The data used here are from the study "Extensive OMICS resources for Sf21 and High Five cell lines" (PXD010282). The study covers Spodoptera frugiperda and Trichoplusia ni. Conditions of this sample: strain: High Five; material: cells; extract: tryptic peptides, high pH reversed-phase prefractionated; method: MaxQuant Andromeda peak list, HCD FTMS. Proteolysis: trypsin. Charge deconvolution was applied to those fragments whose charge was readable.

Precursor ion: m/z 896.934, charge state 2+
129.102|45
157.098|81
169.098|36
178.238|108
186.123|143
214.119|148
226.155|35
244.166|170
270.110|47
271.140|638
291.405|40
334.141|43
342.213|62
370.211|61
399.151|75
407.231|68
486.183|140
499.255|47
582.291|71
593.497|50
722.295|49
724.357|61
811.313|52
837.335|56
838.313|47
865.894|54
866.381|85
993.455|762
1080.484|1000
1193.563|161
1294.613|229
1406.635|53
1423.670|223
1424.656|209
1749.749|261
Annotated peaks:
244.166: y2
407.231: y3
724.357: y6
993.455: y9
1080.484: y10
1193.563: y11
1294.613: y12
1423.670: y13
157.098: b2
271.140: b3
370.211: b4
499.255: b5
226.155: y2-H2O
1406.635: y13-NH3
582.291: b6-H2O
129.102: a2
342.213: a4
186.123: int. VN-CO
214.119: int. VN
270.110: int. PGD
399.151: int. PGDE
486.183: int. PGDES
Interpretation: GVNVETISPGDESTYPK
Reliability: 0.99
Lower-ranked matches: -
Chemical formula: C77H121N19O30; Explained intensity: 80%; Cleavages seen: 10 of 16; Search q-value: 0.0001; Order not fixed by the main ion series: G1-V2, P9-D11, E12-T14, P16-K17